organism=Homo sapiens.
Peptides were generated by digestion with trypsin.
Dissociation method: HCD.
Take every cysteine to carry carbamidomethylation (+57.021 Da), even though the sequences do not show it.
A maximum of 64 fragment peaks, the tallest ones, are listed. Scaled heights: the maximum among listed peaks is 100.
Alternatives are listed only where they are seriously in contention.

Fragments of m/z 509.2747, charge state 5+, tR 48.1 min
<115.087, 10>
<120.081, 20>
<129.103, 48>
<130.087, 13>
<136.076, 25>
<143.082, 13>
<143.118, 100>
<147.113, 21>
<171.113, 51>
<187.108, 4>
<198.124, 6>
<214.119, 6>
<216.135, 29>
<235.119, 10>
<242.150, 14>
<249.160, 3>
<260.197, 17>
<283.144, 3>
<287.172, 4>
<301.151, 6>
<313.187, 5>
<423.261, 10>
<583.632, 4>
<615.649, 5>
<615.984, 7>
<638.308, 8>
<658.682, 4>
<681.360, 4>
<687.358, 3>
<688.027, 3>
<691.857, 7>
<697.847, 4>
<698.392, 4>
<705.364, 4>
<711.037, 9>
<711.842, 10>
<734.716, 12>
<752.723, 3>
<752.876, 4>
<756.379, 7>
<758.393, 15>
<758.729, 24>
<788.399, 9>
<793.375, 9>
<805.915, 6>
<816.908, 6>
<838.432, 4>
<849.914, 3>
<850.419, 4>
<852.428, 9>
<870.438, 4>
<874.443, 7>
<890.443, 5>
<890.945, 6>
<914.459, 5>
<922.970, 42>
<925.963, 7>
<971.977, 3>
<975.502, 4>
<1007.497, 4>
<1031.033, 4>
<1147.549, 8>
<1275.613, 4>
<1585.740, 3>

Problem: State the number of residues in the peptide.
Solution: 23 residues long.

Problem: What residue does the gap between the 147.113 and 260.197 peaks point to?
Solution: The spacing of 113.084 matches leucine or isoleucine (L/I), whose residue mass is 113.084.

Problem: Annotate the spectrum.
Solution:
147.11  y1+
260.20  y2+
423.26  y3+
698.39  y5+
870.44  y7+
691.86  y11++
756.38  y12++
805.92  y13++
874.44  y14++
687.36  y17+++
711.04  y18+++
734.72  y19+++
758.39  y20+++
171.11  b2+
129.10  y1-H2O+
130.09  y1-NH3+
681.36  y5-NH3+
852.43  y7-H2O+
143.12  a2+
115.09  int AA-CO
143.08  int AA
198.12  int SK-H2O
214.12  int AAA
216.14  int SK
235.12  int PH
242.15  int AVA
287.17  int ASK
301.15  int AAAS
313.19  int SKP
120.08  imm(F)
136.08  imm(Y)
758.73  y20+++ isotope

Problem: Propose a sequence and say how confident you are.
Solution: VAVAAASKPHVEIRQDGDQFYIK (prob. 0.99)